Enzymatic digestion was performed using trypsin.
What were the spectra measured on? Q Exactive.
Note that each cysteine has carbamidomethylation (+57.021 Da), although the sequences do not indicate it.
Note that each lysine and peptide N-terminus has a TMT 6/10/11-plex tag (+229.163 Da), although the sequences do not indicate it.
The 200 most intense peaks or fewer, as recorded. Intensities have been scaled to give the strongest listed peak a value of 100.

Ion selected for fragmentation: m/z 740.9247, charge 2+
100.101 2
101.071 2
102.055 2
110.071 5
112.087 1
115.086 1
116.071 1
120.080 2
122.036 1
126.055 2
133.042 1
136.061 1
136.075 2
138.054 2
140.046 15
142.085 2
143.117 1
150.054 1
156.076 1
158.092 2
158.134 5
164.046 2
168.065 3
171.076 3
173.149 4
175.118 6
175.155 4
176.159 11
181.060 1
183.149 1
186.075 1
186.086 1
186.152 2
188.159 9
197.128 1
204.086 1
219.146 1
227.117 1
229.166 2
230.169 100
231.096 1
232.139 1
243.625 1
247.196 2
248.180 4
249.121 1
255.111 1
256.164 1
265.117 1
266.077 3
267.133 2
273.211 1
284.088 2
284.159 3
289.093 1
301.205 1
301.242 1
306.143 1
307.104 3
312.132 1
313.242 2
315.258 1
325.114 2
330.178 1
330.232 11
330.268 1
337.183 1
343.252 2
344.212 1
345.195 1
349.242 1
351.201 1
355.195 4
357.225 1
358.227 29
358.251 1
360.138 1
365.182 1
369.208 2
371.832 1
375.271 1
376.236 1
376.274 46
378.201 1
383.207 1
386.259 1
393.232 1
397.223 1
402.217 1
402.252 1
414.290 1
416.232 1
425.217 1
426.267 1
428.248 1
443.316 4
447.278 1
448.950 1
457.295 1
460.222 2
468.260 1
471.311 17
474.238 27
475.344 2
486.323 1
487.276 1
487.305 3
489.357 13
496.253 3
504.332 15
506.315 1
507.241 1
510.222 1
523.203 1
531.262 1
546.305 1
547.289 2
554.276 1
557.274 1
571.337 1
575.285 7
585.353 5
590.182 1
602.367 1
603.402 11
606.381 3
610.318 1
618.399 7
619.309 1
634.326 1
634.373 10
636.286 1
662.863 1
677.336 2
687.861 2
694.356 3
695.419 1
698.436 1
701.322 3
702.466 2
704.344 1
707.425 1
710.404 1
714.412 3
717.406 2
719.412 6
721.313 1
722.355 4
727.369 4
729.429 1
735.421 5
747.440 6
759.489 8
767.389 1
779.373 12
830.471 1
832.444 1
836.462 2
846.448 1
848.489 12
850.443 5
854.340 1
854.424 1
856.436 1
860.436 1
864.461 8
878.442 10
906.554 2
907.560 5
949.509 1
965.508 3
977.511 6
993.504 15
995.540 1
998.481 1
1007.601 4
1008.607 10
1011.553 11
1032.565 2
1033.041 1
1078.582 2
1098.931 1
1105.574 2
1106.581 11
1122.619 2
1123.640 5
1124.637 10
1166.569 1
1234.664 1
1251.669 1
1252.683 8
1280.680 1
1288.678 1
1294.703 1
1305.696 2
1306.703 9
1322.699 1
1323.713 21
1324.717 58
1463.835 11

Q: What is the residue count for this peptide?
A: 9 amino acid residues.

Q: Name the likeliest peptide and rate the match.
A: EDTFGVVQK
Est. probability: 99%

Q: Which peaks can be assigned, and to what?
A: 376.274 is y1, 504.332 is y2, 603.402 is y3, 702.466 is y4, 759.489 is y5, 906.554 is y6, 1007.601 is y7, 1122.619 is y8, 474.238 is b2, 575.285 is b3, 722.355 is b4, 779.373 is b5, 878.442 is b6, 977.511 is b7, 1105.574 is b8, 486.323 is y2-H2O, 487.305 is y2-NH3, 557.274 is b3-H2O, 704.344 is b4-H2O, 860.436 is b6-H2O, 547.289 is a3, 694.356 is a4, 850.443 is a6, 949.509 is a7, 256.164 is int GVV, 306.143 is int TFG, 101.071 is Q immonium, 102.055 is E immonium, 120.080 is F immonium, 230.169 is tag ion

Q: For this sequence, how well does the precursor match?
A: With a calculated m/z of 740.9242, the error comes to +0.6 ppm.

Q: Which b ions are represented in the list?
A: b2, b3, b4, b5, b6, b7 and b8.

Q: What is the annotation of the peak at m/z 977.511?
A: The ion b7 gives the peak at m/z 977.511; it corresponds to the first 7 residues (EDTFGVV), charge 1+.

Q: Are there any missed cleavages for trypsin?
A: No missed cleavages.